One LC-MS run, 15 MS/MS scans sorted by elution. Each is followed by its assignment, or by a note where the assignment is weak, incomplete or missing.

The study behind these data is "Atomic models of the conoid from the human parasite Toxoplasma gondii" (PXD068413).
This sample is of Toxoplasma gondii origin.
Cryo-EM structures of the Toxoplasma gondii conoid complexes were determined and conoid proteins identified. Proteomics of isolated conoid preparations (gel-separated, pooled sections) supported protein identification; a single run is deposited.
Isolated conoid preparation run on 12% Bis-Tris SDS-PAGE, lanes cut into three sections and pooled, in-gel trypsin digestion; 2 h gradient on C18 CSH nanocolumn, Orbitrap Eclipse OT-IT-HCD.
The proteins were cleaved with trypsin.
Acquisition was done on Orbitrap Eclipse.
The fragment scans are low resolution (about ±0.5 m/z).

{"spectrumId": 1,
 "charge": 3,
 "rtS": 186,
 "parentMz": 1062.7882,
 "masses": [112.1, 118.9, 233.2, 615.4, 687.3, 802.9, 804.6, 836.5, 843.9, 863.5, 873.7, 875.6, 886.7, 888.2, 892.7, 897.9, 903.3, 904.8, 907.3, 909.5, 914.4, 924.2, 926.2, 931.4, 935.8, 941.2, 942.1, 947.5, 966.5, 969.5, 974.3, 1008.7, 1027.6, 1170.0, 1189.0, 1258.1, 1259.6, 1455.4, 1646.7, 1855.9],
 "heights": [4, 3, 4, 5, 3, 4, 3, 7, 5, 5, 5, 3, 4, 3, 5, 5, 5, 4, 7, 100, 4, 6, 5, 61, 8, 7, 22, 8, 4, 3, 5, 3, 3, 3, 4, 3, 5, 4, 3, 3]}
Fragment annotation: no assignments
Potential peptides: none found
Measured neutral mass: 3185.343 Da

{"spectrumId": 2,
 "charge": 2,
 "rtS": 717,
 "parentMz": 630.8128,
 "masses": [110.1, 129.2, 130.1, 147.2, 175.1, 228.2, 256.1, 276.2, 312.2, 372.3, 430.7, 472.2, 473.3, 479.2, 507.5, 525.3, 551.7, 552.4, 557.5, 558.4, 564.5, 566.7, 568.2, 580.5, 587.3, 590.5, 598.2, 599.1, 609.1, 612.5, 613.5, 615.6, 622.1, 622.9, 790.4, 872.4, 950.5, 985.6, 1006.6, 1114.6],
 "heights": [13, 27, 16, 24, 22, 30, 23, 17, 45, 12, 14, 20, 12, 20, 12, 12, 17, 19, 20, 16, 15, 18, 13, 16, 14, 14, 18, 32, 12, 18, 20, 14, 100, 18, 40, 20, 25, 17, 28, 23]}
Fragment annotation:
ion	m/z
y1-H2O+	129.2
y1+	147.2
y2+	276.2
y3-NH3+	372.3
y11++	587.3
precursor-H2O++	622.1
b9+	872.4
b10+	985.6
b11+	1114.6
Potential peptides:
#1 SAGADRQEGLEK (fairly high)
Monoisotopic mass: 1259.6106 Da
Measured neutral mass: 1259.611 Da

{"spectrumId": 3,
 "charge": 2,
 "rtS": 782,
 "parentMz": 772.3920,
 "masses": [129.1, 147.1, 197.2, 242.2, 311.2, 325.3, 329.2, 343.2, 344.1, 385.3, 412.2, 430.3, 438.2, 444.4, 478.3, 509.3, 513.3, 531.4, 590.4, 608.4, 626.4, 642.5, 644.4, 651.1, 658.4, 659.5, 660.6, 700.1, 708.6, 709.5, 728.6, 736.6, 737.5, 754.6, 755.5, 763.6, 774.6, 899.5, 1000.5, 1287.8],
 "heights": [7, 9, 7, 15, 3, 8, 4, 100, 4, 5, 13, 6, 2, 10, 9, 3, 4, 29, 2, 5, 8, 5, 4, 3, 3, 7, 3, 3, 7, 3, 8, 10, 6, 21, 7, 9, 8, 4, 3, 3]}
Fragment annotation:
ion	m/z
y1-H2O+	129.1
y1+	147.1
y5-H2O+	626.4
y5+	644.4
y13++	708.6
precursor-H2O++	763.6
y8+	899.5
y9+	1000.5
y12+	1287.8
Potential peptides:
#1 KKGTETPGTGYYNK (fairly high)
Monoisotopic mass: 1542.7678 Da
Measured neutral mass: 1542.769 Da

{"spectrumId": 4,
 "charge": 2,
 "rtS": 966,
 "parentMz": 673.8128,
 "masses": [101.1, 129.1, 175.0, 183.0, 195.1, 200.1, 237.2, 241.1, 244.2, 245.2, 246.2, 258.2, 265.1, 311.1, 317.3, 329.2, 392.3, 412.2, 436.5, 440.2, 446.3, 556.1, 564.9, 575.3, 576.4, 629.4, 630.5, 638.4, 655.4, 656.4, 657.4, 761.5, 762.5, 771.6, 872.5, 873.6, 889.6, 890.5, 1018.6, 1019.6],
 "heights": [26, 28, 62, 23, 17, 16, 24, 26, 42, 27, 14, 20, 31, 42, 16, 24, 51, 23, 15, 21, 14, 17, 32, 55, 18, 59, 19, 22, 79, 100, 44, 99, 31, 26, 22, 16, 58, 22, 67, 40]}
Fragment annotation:
ion	m/z
y1+	175.0
b2-H2O+	183.0
y2+	246.2
b3-H2O+	311.1
y3+	317.3
b3+	329.2
y8-H2O++	436.5
b4-H2O+	440.2
y4+	446.3
y5+	575.3
y5+ iso1	576.4
b6-NH3+ or y6-H2O+	656.4
y7+	761.5
y7+ iso1	762.5
y8-NH3+	872.5
y8+	889.6
y8+ iso1	890.5
y9+	1018.6
y9+ iso1	1019.6
Potential peptides:
#1 EAQEQSVEEAAR (high)
Monoisotopic mass: 1345.6110 Da
Measured neutral mass: 1345.611 Da

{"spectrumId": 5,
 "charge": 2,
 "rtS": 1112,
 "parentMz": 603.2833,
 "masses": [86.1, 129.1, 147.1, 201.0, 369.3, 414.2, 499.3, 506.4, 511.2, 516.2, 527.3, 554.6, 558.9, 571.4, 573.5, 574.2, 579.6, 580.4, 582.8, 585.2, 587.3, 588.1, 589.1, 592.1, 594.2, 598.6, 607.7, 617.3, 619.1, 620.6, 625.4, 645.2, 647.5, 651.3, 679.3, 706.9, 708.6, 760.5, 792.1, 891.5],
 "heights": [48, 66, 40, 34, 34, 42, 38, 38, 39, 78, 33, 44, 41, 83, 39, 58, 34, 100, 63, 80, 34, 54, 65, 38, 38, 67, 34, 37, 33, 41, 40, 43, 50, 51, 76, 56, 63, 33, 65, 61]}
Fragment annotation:
ion	m/z
immonium L/I	86.1
b4+	414.2
y9++	511.2
b5+	527.3
y5+	580.4
precursor-H2O++	594.2
y6+	679.3
Potential peptides:
#1 SPDNLVSGM[+15.9949]NR (low)
Measured neutral mass: 1204.552 Da

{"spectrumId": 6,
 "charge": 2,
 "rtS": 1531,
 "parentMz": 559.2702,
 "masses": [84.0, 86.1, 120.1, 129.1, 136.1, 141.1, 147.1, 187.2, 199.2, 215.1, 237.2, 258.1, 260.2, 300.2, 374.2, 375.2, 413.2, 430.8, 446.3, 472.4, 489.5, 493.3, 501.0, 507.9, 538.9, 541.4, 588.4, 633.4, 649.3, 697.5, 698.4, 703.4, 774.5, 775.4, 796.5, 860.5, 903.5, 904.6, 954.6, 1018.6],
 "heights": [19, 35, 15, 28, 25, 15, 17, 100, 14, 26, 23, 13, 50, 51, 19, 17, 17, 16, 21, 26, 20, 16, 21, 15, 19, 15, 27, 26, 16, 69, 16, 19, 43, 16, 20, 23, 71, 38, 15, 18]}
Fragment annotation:
ion	m/z
immonium F	120.1
a2+ or y1-H2O+	129.1
immonium Y	136.1
y1+	147.1
b3+	258.1
y7++	430.8
y4+	493.3
y9-H2O++	501.0
y6+	697.5
y6+ iso1	698.4
y7+	860.5
b9-NH3+	954.6
y9+	1018.6
Potential peptides:
#1 VGTYGFQM[+15.9949]AK (low)
Measured neutral mass: 1116.526 Da

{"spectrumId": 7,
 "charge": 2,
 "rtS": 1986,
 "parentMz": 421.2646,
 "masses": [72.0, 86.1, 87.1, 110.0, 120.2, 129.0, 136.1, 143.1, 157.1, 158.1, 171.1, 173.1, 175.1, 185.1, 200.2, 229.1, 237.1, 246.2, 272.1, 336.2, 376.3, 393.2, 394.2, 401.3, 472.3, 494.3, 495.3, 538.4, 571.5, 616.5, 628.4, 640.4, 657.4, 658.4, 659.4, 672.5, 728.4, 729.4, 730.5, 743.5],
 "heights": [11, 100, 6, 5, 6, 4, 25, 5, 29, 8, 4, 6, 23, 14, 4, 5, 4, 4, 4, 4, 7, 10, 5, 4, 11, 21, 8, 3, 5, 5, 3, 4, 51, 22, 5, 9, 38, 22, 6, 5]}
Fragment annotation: no assignments
Potential peptides: unassigned
Measured neutral mass: 840.515 Da

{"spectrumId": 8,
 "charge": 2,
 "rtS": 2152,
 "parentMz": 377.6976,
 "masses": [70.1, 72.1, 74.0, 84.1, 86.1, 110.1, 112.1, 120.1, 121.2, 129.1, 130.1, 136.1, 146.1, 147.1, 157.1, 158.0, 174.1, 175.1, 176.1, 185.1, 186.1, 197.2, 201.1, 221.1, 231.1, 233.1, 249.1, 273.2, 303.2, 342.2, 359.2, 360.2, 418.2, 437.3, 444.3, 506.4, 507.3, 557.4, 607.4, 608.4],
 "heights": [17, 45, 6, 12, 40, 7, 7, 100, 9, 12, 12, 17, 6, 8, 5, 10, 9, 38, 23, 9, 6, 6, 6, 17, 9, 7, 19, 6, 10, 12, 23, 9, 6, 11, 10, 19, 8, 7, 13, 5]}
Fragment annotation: no assignments
Potential peptides: no confident match
Measured neutral mass: 753.381 Da

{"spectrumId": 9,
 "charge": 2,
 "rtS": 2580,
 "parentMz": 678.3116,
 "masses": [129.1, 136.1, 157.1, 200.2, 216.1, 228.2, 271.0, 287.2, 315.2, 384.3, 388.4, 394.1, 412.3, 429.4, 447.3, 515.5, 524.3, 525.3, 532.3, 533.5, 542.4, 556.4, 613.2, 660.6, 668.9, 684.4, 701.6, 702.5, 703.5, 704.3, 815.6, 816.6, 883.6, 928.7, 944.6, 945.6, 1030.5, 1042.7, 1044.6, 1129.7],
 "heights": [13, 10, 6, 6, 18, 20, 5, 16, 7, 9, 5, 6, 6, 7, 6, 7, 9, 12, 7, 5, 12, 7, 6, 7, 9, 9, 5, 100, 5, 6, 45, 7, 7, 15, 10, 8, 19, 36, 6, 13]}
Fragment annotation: no assignments
Potential peptides: no reliable match
Measured neutral mass: 1354.609 Da

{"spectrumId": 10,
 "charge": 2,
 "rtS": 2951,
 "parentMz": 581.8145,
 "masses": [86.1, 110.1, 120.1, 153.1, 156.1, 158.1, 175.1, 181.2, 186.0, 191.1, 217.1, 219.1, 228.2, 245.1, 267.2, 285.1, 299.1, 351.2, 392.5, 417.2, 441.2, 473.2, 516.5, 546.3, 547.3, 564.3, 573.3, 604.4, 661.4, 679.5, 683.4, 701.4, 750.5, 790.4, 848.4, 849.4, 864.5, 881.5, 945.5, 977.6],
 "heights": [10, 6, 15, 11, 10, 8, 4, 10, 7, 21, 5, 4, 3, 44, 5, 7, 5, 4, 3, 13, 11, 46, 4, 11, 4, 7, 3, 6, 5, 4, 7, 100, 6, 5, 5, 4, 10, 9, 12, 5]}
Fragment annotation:
ion	m/z
immonium L/I	86.1
a2+	158.1
b2+	186.0
b3+	299.1
y5+	516.5
y6-H2O+	661.4
y6+	679.5
y7+	750.5
y8+	864.5
b9+	945.5
y9+	977.6
Potential peptides:
#1 NALNAYLNAAK (medium)
Measured neutral mass: 1161.614 Da

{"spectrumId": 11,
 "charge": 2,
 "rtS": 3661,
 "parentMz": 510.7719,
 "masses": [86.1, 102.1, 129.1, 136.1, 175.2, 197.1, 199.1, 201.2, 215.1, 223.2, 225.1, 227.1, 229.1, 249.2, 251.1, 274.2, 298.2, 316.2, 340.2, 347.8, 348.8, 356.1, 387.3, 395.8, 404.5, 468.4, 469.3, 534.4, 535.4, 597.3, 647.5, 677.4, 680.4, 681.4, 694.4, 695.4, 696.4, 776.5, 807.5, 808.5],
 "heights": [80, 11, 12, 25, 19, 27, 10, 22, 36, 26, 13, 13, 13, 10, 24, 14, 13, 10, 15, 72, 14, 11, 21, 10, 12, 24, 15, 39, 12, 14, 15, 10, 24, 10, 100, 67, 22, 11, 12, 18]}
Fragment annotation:
ion	m/z
immonium L/I	86.1
a1+	102.1
y1+	175.2
b2-H2O+	227.1
y2+	274.2
b3-H2O+	356.1
y3+	387.3
y4+	534.4
y4+ iso1	535.4
y5+	647.5
y6+	776.5
Potential peptides:
#1 EDELFIVR (high)
Monoisotopic mass: 1019.5288 Da
Measured neutral mass: 1019.529 Da

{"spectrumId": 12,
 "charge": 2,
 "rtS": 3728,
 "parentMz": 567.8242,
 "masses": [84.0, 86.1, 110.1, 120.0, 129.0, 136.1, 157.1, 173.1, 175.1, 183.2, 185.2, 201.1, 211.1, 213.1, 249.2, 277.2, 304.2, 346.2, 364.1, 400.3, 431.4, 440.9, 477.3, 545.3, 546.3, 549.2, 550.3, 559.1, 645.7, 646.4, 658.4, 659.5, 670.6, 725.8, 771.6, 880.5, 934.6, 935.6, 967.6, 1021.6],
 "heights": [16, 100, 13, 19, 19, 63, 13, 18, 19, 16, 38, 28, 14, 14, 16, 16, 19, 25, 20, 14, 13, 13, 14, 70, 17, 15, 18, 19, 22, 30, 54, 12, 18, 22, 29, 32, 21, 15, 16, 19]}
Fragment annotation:
ion	m/z
immonium Y	136.1
a2+	173.1
b2-H2O+	183.2
b2+	201.1
b3-H2O+	346.2
b3+	364.1
b4+	477.3
y5+	545.3
y5+ iso1	546.3
precursor-H2O++	559.1
y6+	658.4
y6+ iso1	659.5
y7+	771.6
y8+	934.6
y8+ iso1	935.6
y9+	1021.6
Potential peptides:
#1 LSYLLPDSVK (fairly high)
Monoisotopic mass: 1133.6332 Da
Measured neutral mass: 1133.634 Da

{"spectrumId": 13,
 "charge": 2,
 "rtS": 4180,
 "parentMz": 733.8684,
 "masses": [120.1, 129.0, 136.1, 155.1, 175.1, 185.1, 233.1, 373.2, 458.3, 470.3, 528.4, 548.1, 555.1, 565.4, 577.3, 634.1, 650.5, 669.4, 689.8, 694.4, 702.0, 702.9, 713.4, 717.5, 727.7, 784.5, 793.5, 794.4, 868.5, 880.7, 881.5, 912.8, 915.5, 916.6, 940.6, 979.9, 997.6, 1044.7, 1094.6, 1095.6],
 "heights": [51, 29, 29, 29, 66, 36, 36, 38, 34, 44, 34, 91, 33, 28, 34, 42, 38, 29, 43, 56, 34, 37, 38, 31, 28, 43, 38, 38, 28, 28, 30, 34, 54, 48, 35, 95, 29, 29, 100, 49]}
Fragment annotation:
ion	m/z
immonium F	120.1
immonium Y	136.1
y1+	175.1
b4+	373.2
b5+	470.3
y9++	548.1
y4+	565.4
y5+	694.4
y6+	793.5
y7+	940.6
y8+	997.6
y9+	1094.6
y9+ iso1	1095.6
Potential peptides:
#1 SGLDPGFVEYVQR (high)
Monoisotopic mass: 1465.7201 Da
Measured neutral mass: 1465.722 Da

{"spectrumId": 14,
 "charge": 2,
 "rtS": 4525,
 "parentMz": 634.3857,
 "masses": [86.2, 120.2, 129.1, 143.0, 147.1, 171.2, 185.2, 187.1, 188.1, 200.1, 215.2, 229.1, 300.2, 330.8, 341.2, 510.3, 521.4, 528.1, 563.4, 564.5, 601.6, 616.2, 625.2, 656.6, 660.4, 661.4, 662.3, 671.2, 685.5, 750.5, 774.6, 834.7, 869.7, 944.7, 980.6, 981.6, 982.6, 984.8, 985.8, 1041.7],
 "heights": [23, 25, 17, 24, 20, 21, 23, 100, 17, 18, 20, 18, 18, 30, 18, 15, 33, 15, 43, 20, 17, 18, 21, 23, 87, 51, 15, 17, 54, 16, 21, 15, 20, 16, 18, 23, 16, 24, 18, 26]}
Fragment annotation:
ion	m/z
immonium L/I	86.2
y1-H2O+	129.1
a2+	143.0
y1+	147.1
b2+	171.2
precursor-H2O++	625.2
y6+	685.5
y8+	869.7
Potential peptides:
#1 AVIDALPNTILK (fairly high)
Monoisotopic mass: 1266.7547 Da
Measured neutral mass: 1266.757 Da

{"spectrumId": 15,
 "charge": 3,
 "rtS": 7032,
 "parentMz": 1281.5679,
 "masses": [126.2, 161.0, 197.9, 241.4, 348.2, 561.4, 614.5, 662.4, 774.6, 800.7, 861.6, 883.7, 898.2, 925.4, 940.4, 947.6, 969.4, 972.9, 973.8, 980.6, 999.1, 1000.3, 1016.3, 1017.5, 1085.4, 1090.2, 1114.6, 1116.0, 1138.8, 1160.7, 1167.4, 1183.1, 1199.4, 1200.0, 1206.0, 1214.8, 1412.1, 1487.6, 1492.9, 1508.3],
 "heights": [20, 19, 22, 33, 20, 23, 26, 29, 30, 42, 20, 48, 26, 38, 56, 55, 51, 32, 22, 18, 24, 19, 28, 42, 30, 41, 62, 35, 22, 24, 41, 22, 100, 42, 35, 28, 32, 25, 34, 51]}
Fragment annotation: no assignments
Potential peptides: unassigned
Measured neutral mass: 3841.682 Da